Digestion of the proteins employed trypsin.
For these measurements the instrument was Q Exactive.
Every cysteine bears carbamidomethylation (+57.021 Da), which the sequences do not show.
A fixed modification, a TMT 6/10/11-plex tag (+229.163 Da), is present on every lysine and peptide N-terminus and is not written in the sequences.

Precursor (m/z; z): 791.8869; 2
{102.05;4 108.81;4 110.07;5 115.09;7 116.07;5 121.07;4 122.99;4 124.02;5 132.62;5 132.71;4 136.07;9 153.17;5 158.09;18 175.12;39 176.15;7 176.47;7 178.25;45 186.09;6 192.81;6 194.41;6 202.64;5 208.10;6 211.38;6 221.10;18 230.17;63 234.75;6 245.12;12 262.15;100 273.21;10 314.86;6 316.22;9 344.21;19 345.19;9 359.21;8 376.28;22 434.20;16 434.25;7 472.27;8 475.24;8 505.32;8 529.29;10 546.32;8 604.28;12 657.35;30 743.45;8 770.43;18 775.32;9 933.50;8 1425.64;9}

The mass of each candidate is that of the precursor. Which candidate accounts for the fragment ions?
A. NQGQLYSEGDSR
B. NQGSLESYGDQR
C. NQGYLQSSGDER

A
Ion types: b and y; matched: 9 for A, 4 for B and 5 for C.

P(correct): 0.99
Annotated peaks: y2 at 262.15 | tag ion at 230.17 | y1 at 175.12 | b4 at 657.35 | b1 at 344.21 | y1-NH3 at 158.09 | b5 at 770.43 | y4 at 434.20 | y2-NH3 at 245.12 | b3 at 529.29 | imm(Y) at 136.07 | a1 at 316.22 | b6 at 933.50 | b2 at 472.27 | internal QG at 186.09 | imm(E) at 102.05